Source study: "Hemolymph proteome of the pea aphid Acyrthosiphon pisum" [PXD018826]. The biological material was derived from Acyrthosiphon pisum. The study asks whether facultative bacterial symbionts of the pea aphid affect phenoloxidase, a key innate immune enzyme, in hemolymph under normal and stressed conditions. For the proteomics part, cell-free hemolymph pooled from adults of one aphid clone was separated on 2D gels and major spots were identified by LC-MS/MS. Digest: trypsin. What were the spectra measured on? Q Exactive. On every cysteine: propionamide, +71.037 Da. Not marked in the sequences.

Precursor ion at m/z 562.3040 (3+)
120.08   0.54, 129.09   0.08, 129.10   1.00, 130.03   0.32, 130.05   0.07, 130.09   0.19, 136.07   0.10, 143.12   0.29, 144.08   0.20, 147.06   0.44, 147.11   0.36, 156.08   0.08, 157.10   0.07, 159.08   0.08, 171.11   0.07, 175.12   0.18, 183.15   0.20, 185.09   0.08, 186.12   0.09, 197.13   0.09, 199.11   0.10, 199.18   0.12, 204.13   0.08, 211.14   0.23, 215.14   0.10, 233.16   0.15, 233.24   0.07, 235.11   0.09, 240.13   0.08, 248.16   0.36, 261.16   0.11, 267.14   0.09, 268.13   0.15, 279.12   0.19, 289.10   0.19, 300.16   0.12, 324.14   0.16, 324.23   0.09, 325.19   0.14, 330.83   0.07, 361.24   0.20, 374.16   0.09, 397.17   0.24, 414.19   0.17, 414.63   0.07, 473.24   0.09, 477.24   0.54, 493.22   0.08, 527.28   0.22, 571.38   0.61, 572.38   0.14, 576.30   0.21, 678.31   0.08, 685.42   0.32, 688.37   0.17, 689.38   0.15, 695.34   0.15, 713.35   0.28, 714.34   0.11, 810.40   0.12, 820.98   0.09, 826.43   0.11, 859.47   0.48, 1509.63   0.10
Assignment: (+27.99)-QKELEGICNPIITK, 85% or something else, 15%
Modifications: formylation on the N-terminus | Elemental formula: C73H125N19O24S | Calculated mass: 1683.8866 Da | Precursor error: +2.1 ppm | Intensity explained: 44% | Precursor neutral mass: 1683.890 Da
Ion assignments: 129.10 -> y1-H2O, 571.38 -> y5, 859.47 -> y7, 147.11 -> y1, 248.16 -> y2, 685.42 -> y6, 713.35 -> b6, 397.17 -> b3-NH3, 527.28 -> b4, 361.24 -> y3, 130.09 -> y1-NH3, 414.19 -> b3, 268.13 -> b2-NH3, 695.34 -> b6-H2O, 325.19 -> internal NPI, 300.16 -> internal LEG, 826.43 -> b7, 324.23 -> internal PII, 267.14 -> b2-H2O